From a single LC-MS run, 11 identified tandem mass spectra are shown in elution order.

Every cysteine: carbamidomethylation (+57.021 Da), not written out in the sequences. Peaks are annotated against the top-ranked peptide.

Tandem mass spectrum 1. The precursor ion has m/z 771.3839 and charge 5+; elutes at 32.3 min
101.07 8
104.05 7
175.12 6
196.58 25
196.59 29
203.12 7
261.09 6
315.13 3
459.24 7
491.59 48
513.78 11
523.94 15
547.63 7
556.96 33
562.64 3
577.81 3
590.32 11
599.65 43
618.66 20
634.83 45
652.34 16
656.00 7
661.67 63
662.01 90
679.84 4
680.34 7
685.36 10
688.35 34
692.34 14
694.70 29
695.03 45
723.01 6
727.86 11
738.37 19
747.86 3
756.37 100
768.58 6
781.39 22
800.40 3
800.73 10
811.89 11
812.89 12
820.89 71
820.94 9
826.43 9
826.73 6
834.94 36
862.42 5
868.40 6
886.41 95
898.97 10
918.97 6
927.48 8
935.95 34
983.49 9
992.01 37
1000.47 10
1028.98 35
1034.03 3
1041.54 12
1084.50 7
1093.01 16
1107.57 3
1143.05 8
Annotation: y1 at 175.12; y10++ at 513.78; y11++ at 577.81; y12++ at 634.83; y13++ at 692.34; y14++ at 727.86; y15++ at 756.37; y16++ at 820.89; y17++ at 886.41; y18++ at 935.95; y19++ at 1000.47; y20++ at 1028.98; y21++ at 1093.01; y24+++ at 826.73; b11++ at 688.35; b11+++ at 459.24; b12+++ at 491.59; b13+++ at 523.94; b14++ at 834.94; b14+++ at 556.96; b15++ at 898.97; b15+++ at 599.65; b16++ at 927.48; b16+++ at 618.66; b17++ at 992.01; b17+++ at 661.67; b18++ at 1041.54; b18+++ at 694.70; b19+++ at 738.37; b20+++ at 781.39; b21+++ at 800.40; b23+++ at 862.42; y15-NH3++ at 747.86; y16-H2O++ at 811.89; y21-NH3++ at 1084.50; b11-NH3++ at 679.84; b14-NH3++ at 826.43; b16-NH3++ at 918.97; b17-NH3++ at 983.49; int. ME at 261.09; int. QGE at 315.13; immonium Q at 101.07; immonium M at 104.05; b17+++ M+1 at 662.01; b18+++ M+1 at 695.03; b21+++ M+1 at 800.73
Peptide call: RPYGRRPQYSNPPVQGEVMEGADNQGAGEQGRPVR
Confidence: 90%
Molecular formula: C161H254N56O53S; Calculated monoisotopic mass: 3851.8622 Da; Stretches of unproven order: R1-N11, G26-V34

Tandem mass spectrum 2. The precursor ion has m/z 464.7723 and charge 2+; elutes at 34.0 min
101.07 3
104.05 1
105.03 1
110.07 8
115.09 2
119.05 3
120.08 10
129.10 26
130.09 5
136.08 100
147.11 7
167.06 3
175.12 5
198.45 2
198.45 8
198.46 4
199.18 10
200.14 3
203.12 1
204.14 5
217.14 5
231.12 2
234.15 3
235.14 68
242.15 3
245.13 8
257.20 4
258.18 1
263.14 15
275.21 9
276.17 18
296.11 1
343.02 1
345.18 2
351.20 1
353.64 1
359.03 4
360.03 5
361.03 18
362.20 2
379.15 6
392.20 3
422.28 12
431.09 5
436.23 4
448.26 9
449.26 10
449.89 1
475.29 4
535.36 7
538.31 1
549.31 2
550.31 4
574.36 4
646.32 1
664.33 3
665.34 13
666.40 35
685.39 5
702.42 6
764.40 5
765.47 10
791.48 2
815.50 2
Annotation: y1 at 147.11; y2 at 275.21; y3 at 422.28; y4 at 535.36; y5 at 666.40; y6 at 765.47; b2 at 263.14; y1-H2O at 129.10; y1-NH3 at 130.09; y2-H2O at 257.20; y2-NH3 at 258.18; a2 at 235.14; int. VM-CO at 203.12; int. MI-CO at 217.14; int. VM at 231.12; int. MI at 245.13; int. FK at 276.17; int. MIF at 392.20; immonium M at 104.05; immonium F at 120.08; immonium Y at 136.08
Peptide call: YVMIFKK
Confidence: 99%
Molecular formula: C46H73N9O9S; Calculated monoisotopic mass: 927.5252 Da; Stretches of unproven order: none

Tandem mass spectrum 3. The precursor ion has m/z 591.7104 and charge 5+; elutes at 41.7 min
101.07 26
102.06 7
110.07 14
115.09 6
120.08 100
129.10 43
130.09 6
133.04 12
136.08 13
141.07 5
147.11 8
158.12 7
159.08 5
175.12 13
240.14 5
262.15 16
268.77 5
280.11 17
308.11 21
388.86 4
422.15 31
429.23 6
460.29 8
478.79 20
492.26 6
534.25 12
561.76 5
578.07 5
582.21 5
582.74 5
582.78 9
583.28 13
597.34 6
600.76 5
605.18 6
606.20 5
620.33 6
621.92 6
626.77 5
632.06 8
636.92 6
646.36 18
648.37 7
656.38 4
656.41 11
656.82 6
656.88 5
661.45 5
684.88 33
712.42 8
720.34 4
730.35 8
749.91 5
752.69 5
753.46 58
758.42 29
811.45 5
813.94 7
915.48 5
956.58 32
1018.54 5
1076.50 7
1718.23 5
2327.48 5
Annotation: y1 at 147.11; y5 at 460.29; y7 at 656.41; y8 at 753.46; y13++ at 656.38; y14++ at 684.88; y15++ at 758.42; b2 at 308.11; b3 at 422.15; b9++ at 534.25; b10++ at 582.78; b12++ at 720.34; y1-H2O at 129.10; y1-NH3 at 130.09; y15-NH3++ at 749.91; y16-NH3++ at 813.94; a1 at 133.04; a2 at 280.11; int. PPPKPE at 646.36; immonium Q at 101.07; immonium E at 102.06; immonium F at 120.08; b10++ M+1 at 583.28; y13++ M+1 at 656.88
Peptide call: CFNPPPKPEPFQFGQSSQKPPVAGGKK
Confidence: 90%
Molecular formula: C135H204N36O37S; Calculated monoisotopic mass: 2953.4909 Da; Stretches of unproven order: C1-F2, P4-E9, F11-Q12, Q15-K19, P21-V22, A23-K26

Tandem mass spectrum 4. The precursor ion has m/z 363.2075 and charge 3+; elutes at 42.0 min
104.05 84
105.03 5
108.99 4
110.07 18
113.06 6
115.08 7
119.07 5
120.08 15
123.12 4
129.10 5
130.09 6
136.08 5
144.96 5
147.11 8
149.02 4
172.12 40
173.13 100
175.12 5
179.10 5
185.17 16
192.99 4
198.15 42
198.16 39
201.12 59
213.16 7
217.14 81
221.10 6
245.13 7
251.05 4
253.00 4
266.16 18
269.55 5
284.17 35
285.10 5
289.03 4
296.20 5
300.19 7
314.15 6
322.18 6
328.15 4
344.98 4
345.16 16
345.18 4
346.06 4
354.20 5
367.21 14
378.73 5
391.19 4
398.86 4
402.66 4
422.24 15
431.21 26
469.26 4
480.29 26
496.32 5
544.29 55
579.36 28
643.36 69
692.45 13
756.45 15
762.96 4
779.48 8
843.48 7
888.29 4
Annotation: y1 at 147.11; y2 at 284.17; y3 at 431.21; y4 at 544.29; y5 at 643.36; y5++ at 322.18; y6 at 756.45; y6++ at 378.73; y7 at 843.48; y7++ at 422.24; b2 at 245.13; y1-H2O at 129.10; y1-NH3 at 130.09; y2-H2O at 266.16; y3-CH4SO at 367.21; y4-CH4SO at 480.29; y5-CH4SO at 579.36; y6-CH4SO at 692.45; y7-CH4SO at 779.48; b3-H2O at 314.15; a2 at 217.14; int. LS-CO at 173.13; int. LV-CO at 185.17; int. LS at 201.12; int. LV at 213.16; int. M(+15.99)H at 285.10; int. SLV at 300.19; immonium M at 104.05; immonium H at 110.07
Peptide call: MLSLVLM(+15.99)HK
Confidence: 99%
Molecular formula: C48H86N12O12S2; Calculated monoisotopic mass: 1086.5930 Da; Stretches of unproven order: M1-L2

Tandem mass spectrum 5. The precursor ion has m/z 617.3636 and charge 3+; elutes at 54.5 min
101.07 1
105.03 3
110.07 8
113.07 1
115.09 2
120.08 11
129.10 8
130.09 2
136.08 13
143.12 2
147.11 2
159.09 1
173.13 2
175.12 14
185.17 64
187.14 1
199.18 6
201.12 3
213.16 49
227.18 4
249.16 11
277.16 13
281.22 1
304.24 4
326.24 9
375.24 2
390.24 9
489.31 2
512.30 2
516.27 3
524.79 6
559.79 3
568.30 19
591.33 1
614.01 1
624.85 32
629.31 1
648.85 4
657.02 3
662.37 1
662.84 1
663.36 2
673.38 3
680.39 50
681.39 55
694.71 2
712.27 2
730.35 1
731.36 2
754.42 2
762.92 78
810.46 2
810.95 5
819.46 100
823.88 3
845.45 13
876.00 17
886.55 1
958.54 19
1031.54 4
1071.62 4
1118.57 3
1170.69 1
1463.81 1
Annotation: y1 at 175.12; y3 at 375.24; y4 at 512.30; y6 at 680.39; y9++ at 524.79; y10++ at 568.30; y11++ at 624.85; y12++ at 681.39; y13++ at 762.92; y14++ at 819.46; y15++ at 876.00; b2 at 213.16; b3 at 326.24; b4 at 489.31; b10 at 1170.69; y6-H2O at 662.37; y6-NH3 at 663.36; y9-NH3 at 1031.54; y9-NH3++ at 516.27; y10-NH3 at 1118.57; y10-NH3++ at 559.79; y14-H2O++ at 810.46; y14-NH3++ at 810.95; a2 at 185.17; int. LS-CO at 173.13; int. LL-CO at 199.18; int. LS at 201.12; int. LL at 227.18; int. LY-CO at 249.16; int. LY at 277.16; int. LLY at 390.24; immonium H at 110.07; immonium Y at 136.08
Peptide call: VLLYLLSPRDPAHTVR
Confidence: 99%
Molecular formula: C85H140N24O22; Calculated monoisotopic mass: 1849.0574 Da; Stretches of unproven order: P8-D10, P11-A12, T14-V15

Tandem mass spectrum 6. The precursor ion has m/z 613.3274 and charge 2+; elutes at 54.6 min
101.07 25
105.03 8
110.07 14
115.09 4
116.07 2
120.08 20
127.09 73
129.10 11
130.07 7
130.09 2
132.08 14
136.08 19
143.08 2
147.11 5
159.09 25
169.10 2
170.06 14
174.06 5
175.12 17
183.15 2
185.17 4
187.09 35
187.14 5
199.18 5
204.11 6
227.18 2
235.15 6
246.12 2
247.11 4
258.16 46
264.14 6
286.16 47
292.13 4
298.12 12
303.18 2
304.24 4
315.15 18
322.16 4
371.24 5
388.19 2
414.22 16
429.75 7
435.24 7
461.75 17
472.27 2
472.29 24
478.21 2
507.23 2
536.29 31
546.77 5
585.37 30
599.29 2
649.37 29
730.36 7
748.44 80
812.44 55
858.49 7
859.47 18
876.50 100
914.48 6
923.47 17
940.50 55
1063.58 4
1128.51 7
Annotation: y1 at 175.12; y2 at 322.16; y3 at 435.24; y4 at 536.29; y5 at 649.37; y6 at 812.44; y7 at 940.50; b2 at 286.16; b3 at 414.22; y3-CH4SO at 371.24; y4-CH4SO at 472.29; y5-CH4SO at 585.37; y6-CH4SO at 748.44; y7-CH4SO at 876.50; y7-NH3 at 923.47; y7-H2O++ at 461.75; a2 at 258.16; int. WQY at 478.21; immonium Q at 101.07; immonium Y at 136.08; immonium W at 159.09
Peptide call: VWQYITLM(+15.99)R
Confidence: 99%
Molecular formula: C57H88N14O14S; Calculated monoisotopic mass: 1224.6325 Da; Stretches of unproven order: V1-W2

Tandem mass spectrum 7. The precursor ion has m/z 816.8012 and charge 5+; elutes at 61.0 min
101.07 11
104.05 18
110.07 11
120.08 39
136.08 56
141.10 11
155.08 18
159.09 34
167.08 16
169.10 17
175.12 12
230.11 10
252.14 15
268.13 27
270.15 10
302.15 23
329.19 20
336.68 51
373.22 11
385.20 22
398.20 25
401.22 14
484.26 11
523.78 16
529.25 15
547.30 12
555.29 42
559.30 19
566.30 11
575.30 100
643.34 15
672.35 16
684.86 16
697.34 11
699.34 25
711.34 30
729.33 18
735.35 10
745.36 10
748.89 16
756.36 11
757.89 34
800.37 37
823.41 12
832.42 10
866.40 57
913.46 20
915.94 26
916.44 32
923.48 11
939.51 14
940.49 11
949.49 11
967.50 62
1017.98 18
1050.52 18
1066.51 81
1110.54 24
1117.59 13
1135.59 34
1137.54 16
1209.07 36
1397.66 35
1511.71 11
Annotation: y1 at 175.12; y5 at 729.33; y6 at 800.37; y7 at 913.46; y8 at 1050.52; y9 at 1137.54; y11 at 1397.66; y11++ at 699.34; y12 at 1511.71; y12++ at 756.36; y14++ at 866.40; y15++ at 915.94; y17++ at 1017.98; y18++ at 1066.51; y18+++ at 711.34; y21++ at 1209.07; b5 at 575.30; b6 at 672.35; b6++ at 336.68; b7++ at 385.20; b9 at 967.50; b9++ at 484.26; b11 at 1135.59; b16++ at 832.42; b9-H2O at 949.49; b10-H2O++ at 523.78; b11-H2O at 1117.59; b11-H2O++ at 559.30; b13-H2O++ at 643.34; b15-H2O++ at 757.89; b16-H2O++ at 823.41; a5 at 547.30; a9 at 939.51; int. AP-CO at 141.10; int. PG at 155.08; int. AP at 169.10; int. TQ at 230.11; int. TPA-H2O at 252.14; int. TPA at 270.15; int. PGF at 302.15; int. PATQ at 398.20; int. PGFV at 401.22; int. PATQM at 529.25; int. PAPATQ at 566.30; immonium Q at 101.07; immonium M at 104.05; immonium H at 110.07; immonium F at 120.08; immonium Y at 136.08; y15++ M+1 at 916.44
Peptide call: RPSYAPPPTPAPATQMPSTPGFVGYNPYSHLAYNNYR
Confidence: 99%
Molecular formula: C187H267N49O53S; Calculated monoisotopic mass: 4078.9425 Da; Stretches of unproven order: R1-A5, P8-T9, P10-A11, P12-M16, P17-T19, G21-F22, G24-Y25, P27-Y28, Y33-Y36

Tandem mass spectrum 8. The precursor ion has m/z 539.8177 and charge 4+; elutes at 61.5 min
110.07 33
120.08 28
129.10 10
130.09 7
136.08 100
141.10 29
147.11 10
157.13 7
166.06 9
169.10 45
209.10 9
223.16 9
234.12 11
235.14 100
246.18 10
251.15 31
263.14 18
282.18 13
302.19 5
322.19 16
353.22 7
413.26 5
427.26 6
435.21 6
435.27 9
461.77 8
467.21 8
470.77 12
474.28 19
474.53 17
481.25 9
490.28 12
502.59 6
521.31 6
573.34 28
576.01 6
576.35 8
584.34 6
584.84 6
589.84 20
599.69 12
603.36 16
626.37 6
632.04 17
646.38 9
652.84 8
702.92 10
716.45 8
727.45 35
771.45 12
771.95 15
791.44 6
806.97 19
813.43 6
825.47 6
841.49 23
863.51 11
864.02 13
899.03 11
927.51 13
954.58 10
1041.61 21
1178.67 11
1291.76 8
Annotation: y1 at 147.11; y2 at 246.18; y6 at 727.45; y7 at 841.49; y8 at 954.58; y9 at 1041.61; y9++ at 521.31; y10 at 1178.67; y10++ at 589.84; y11 at 1291.76; y11++ at 646.38; y12++ at 702.92; y13++ at 771.45; y14++ at 806.97; y15++ at 863.51; y15+++ at 576.01; y16++ at 899.03; y16+++ at 599.69; y17+++ at 632.04; y17++++ at 474.28; b2 at 263.14; y1-H2O at 129.10; y1-NH3 at 130.09; a2 at 235.14; int. PA-CO at 141.10; int. PA at 169.10; int. AH at 209.10; int. HL-CO at 223.16; int. HL at 251.15; int. PAI at 282.18; int. IAH at 322.19; int. PAIA at 353.22; int. IAHL at 435.27; int. PAIAH at 490.28; int. PAIAHL at 603.36; immonium H at 110.07; immonium Y at 136.08; y17++++ M+1 at 474.53; y15+++ M+1 at 576.35; y13++ M+1 at 771.95; y15++ M+1 at 864.02
Peptide call: YVPAIAHLIHSLNPVREVK
Confidence: 99%
Molecular formula: C100H162N28O25; Calculated monoisotopic mass: 2155.2266 Da; Stretches of unproven order: Y1-V2, P14-E17

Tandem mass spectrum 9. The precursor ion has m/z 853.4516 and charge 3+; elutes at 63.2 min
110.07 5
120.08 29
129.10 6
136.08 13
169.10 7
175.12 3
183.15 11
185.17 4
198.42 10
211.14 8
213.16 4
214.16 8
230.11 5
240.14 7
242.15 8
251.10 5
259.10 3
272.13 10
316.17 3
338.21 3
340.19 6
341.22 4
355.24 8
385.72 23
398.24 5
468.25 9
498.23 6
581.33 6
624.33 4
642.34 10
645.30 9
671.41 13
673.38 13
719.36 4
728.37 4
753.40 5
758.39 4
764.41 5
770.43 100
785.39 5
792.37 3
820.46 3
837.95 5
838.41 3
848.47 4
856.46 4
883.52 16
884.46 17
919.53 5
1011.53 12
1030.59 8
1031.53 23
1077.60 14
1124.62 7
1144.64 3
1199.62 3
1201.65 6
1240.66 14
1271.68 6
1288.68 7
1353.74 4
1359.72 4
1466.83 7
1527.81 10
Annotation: y5 at 673.38; y6 at 770.43; y6++ at 385.72; y7 at 883.52; y8 at 1030.59; y9 at 1144.64; y10 at 1201.65; y11 at 1288.68; y12 at 1359.72; y14 at 1527.81; y14++ at 764.41; y15++ at 837.95; b2 at 211.14; b3 at 340.19; b4 at 468.25; b5 at 581.33; b6 at 728.37; b7 at 785.39; b8 at 884.46; b9 at 1031.53; b11 at 1199.62; y1-H2O at 129.10; y6-NH3 at 753.40; b8-CH4SO at 820.46; a2 at 183.15; a8 at 856.46; int. PA at 169.10; int. QL-CO at 214.16; int. AAS at 230.11; int. PAA at 240.14; int. QL at 242.15; int. SGN at 259.10; int. FPA at 316.17; int. PAASGN at 498.23; int. PPSWR at 624.33; immonium F at 120.08
Peptide call: PLEQLM(+15.99)GVFPAASGNFLPPSWRK
Confidence: 99%
Molecular formula: C119H180N30O31S; Calculated monoisotopic mass: 2557.3152 Da; Stretches of unproven order: P1-L2, P10-A11, P19-K23

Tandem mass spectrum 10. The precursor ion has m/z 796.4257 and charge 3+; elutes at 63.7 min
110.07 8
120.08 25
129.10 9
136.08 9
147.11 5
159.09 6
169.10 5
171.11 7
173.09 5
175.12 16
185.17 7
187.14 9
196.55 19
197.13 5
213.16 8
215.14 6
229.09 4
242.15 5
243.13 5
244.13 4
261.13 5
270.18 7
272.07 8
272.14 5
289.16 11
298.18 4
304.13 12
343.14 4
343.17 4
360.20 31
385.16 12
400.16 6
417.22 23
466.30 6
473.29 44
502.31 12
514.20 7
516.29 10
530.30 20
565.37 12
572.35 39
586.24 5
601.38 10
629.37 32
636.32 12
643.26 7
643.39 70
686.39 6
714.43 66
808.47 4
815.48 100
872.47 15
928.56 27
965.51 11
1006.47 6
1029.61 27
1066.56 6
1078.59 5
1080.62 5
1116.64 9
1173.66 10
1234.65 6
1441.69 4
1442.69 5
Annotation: y1 at 175.12; y2 at 289.16; y3 at 360.20; y4 at 473.29; y5 at 572.35; y6 at 643.39; y7 at 714.43; y8 at 815.48; y9 at 928.56; y10 at 1029.61; y11 at 1116.64; y12 at 1173.66; b2 at 171.11; b3 at 270.18; b4 at 417.22; b5 at 530.30; b6 at 629.37; b7 at 686.39; b8 at 872.47; y2-NH3 at 272.14; y3-NH3 at 343.17; b5-CH4SO at 466.30; b6-CH4SO at 565.37; b8-CH4SO at 808.47; b15-H2O at 1441.69; a5 at 502.31; a6 at 601.38; int. TA at 173.09; int. LV-CO at 185.17; int. TL-CO at 187.14; int. TL-H2O at 197.13; int. LV at 213.16; int. TL at 215.14; int. NN at 229.09; int. AAV at 242.15; int. TAA at 244.13; int. M(+15.99)L at 261.13; int. GVM(+15.99) at 304.13; int. GGNN at 343.14; immonium W at 159.09; b15-H2O M+1 at 1442.69
Peptide call: LGVM(+15.99)LVGWGGNNGSTLTAAVLANR
Confidence: 99%
Molecular formula: C103H171N31O32S; Calculated monoisotopic mass: 2386.2427 Da; Stretches of unproven order: L1-G2, G9-N12

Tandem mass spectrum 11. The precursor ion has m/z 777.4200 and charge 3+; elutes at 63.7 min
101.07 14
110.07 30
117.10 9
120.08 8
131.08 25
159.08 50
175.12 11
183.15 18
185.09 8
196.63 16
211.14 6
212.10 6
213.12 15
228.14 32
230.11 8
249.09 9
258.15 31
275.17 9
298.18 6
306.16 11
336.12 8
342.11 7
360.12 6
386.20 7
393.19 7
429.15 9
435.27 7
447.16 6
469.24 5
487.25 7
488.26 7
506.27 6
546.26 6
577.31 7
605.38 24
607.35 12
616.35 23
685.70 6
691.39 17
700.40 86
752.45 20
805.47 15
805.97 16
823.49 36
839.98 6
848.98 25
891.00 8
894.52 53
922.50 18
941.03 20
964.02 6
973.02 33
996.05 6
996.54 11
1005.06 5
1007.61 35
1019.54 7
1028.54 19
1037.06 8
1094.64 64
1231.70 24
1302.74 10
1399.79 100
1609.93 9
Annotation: y1 at 175.12; y3 at 435.27; y5 at 605.38; y6 at 752.45; y7 at 823.49; y8 at 894.52; y9 at 1007.61; y10 at 1094.64; y11 at 1231.70; y11++ at 616.35; y12 at 1302.74; y13 at 1399.79; y13++ at 700.40; y15 at 1609.93; y15++ at 805.47; y16++ at 848.98; y17++ at 922.50; y18++ at 973.02; y19++ at 1037.06; b2 at 159.08; b3 at 258.15; b4 at 386.20; b5 at 487.25; y11-H2O++ at 607.35; y13-H2O++ at 691.39; y16-H2O++ at 839.98; y18-CH4SO++ at 941.03; y18-H2O++ at 964.02; y19-CH4SO++ at 1005.06; y19-NH3++ at 1028.54; b5-H2O at 469.24; a2 at 131.08; int. PI-CO at 183.15; int. SP at 185.09; int. PI at 211.14; int. QT-H2O at 212.10; int. VQ at 228.14; int. QT at 230.11; int. TM(+15.99) at 249.09; int. SPI at 298.18; int. PAH at 306.16; int. TM(+15.99)S at 336.12; int. PAHS at 393.19; int. PAHSL at 506.27; int. PAHSLA at 577.31; immonium Q at 101.07; immonium H at 110.07; immonium F at 120.08; y15++ M+1 at 805.97
Peptide call: SAVQTM(+15.99)SPIPAHSLAAFGLFLR
Confidence: 99%
Molecular formula: C106H168N28O29S; Calculated monoisotopic mass: 2329.2253 Da; Stretches of unproven order: S1-A2, P8-I9, G18-L19, F20-L21

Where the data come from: This sample is of Homo sapiens origin. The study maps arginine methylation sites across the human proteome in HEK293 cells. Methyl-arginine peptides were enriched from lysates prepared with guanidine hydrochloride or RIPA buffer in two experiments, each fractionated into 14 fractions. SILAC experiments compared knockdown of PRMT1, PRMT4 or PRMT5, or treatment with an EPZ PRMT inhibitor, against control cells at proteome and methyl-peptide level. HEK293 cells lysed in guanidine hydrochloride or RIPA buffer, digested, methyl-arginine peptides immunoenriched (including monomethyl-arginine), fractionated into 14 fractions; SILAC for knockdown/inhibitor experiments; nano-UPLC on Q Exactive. Sample conditions: strain: HEK293; material: cells; fraction: 14. Digested with trypsin. Frag. method: HCD.